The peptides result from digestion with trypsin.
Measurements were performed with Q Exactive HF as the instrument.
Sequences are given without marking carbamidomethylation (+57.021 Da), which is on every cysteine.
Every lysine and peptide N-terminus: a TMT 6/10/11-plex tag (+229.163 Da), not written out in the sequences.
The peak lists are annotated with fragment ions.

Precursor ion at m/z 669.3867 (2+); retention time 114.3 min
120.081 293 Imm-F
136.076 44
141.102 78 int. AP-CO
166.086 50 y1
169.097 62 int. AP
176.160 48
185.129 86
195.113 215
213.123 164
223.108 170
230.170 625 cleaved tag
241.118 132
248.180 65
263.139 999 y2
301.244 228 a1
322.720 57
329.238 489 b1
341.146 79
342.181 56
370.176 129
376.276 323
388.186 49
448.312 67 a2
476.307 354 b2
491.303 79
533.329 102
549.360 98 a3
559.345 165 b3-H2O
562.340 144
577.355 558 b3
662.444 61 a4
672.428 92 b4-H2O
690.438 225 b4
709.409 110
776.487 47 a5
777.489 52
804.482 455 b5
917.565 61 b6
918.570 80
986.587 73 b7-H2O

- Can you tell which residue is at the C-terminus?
  Phenylalanine, F.

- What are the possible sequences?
  VFTLNLSAPF
How sure: 99%